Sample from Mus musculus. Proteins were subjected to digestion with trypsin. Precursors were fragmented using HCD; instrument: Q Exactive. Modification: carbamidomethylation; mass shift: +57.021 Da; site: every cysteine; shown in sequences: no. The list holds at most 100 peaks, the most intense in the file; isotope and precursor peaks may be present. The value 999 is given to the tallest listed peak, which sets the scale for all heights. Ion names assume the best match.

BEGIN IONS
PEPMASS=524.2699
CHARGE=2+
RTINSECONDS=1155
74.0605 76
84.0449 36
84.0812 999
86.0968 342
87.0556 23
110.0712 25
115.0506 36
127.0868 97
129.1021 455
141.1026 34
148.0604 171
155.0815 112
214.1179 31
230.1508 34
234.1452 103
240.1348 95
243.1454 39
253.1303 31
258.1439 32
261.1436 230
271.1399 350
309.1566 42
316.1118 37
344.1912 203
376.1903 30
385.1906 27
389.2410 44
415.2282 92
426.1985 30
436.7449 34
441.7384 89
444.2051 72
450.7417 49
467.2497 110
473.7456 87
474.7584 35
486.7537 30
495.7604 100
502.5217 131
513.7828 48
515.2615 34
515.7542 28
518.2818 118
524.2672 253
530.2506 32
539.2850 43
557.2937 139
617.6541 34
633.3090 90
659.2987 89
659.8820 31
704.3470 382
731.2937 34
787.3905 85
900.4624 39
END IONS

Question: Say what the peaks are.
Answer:
y(1): 148.0604
y(2): 261.1436
y(3): 389.2410
y(4): 518.2818
y(5): 633.3090
y(6): 704.3470
y(7)++: 473.7456
b(2): 344.1912
b(3): 415.2282
b(4): 530.2506
b(5): 659.2987
b(6): 787.3905
b(7)++: 450.7417
b(6)-H2O++: 385.1906
b(7)-H2O++: 441.7384
a(1): 74.0605
precursor-H2O++: 515.2615
precursor-NH3++: 515.7542
precursor++: 524.2672
internal-ADE: 316.1118
internal-ADEK: 444.2051
Imm-E-H2O: 84.0449
Imm-K-NH3: 84.0812
Imm-L/I: 86.0968

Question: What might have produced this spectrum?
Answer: TK(gg)ADEKLE, 0.99

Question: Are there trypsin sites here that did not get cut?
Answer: 1 altogether: after K6.